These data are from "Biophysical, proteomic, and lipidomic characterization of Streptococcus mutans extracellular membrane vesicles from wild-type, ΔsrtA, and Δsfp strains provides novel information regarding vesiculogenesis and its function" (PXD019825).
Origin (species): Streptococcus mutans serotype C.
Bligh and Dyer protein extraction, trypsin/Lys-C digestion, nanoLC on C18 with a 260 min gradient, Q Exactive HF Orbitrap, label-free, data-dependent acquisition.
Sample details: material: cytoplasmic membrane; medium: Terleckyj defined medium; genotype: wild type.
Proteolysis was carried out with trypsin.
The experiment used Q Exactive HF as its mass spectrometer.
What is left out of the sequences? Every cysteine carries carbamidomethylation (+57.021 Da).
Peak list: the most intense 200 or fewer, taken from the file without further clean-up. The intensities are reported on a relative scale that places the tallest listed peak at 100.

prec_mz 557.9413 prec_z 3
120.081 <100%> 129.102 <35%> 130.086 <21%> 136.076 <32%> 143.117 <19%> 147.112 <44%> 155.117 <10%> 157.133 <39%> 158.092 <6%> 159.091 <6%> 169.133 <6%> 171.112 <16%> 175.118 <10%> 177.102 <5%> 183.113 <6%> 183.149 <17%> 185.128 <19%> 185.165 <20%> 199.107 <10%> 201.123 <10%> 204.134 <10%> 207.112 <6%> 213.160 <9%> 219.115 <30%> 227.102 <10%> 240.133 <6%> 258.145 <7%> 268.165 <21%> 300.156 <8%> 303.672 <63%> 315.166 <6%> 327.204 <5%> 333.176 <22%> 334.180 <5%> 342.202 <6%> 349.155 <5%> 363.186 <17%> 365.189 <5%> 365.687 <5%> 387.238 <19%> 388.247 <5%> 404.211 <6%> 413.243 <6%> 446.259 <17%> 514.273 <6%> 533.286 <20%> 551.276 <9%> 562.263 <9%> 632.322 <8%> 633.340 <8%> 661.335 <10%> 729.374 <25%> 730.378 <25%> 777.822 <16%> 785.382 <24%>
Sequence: M[+15.9949]VPLGFPESFFAEGK
Assignment confidence: 0.99
Formula: C79H114N16O22S; Precursor mass error: +0.4 ppm; Bonds covered: 8 of 14
Identified fragments: 120.081 = immonium F; 129.102 = y1-H2O; 130.086 = y1-NH3; 147.112 = y1; 183.113 = b2-CH4SO; 204.134 = y2; 219.115 = a2; 268.165 = int. PLG; 315.166 = y3-H2O; 333.176 = y3; 334.180 = y3 13C; 404.211 = y4; 514.273 = b5; 551.276 = y5; 633.340 = a6; 661.335 = b6; 785.382 = y7